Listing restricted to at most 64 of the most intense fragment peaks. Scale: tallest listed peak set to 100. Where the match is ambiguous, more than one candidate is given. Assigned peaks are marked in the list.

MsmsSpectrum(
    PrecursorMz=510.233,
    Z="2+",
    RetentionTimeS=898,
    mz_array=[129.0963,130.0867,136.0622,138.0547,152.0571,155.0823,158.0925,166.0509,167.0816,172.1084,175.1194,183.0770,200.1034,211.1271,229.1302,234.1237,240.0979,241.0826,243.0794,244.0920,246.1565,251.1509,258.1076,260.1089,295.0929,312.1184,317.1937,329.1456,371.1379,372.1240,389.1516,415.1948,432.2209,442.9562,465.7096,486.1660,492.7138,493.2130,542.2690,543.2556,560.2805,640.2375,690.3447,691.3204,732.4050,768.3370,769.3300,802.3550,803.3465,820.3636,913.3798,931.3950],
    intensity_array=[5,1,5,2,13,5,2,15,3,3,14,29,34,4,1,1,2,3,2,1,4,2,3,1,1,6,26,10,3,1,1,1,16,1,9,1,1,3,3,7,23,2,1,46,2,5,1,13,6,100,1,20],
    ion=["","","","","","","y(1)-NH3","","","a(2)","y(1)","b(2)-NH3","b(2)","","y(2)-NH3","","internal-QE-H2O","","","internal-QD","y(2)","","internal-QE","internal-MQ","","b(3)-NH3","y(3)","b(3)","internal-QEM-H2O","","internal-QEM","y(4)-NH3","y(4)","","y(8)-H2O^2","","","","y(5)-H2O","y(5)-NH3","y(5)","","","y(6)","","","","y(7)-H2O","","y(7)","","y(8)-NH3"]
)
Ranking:
1) AQEMQDAAR (prob. 99%)
Modifications: none
Elemental formula: C39H66N14O16S
Calculated mass: 1018.4502 Da
Bonds covered: 7 of 8
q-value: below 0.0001
Neutral mass: 1018.451 Da
Residues the ladder does not order: A1-Q2

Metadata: Species: Brucella abortus. Sample details: strain: 104-M; material: cells. The peptides result from digestion with trypsin. Acquired on Q Exactive.